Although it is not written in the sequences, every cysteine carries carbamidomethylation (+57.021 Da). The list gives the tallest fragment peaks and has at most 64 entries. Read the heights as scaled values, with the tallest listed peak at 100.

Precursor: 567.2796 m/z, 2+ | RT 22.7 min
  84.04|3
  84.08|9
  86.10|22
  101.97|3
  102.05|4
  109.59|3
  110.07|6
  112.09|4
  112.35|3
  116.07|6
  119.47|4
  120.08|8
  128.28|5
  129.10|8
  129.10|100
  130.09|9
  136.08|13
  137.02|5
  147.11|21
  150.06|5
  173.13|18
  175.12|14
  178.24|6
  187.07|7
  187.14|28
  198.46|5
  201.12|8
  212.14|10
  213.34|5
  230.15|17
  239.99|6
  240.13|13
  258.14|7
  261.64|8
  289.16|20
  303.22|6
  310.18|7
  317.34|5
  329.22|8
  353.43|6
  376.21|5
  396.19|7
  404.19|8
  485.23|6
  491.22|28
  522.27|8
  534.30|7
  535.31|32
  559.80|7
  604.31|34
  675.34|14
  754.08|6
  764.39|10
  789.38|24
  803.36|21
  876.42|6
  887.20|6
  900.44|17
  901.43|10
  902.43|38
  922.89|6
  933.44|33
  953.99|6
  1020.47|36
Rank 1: LSGSNALSDNR (firm)
Modifications: none | Chemical formula: C44H76N16O19 | Explained intensity: 37% | Neutral mass: 1132.545 Da
Annotation: y10 at 1020.47 | y5 at 604.31 | y9 at 933.44 | y4 at 491.22 | y7 at 789.38 | imm L/I at 86.10 | y2 at 289.16 | a2 at 173.13 | a3 at 230.15 | y6 at 675.34 | y1 at 175.12 | b3-H2O at 240.13 | y3 at 404.19 | b2 at 201.12 | b3 at 258.14 | y8 at 876.42 | imm R-NH3 at 112.09

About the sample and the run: The sample material stems from Prevotella intermedia ATCC 25611 = DSM 20706. Recorded for this sample: strain: ATCC 25611; medium: brain-heart infusion and tryptic soy broth with hemin, vitamin K and cysteine; time: 24 h growth. The peptides result from digestion with trypsin. Acquired on Orbitrap Fusion Lumos.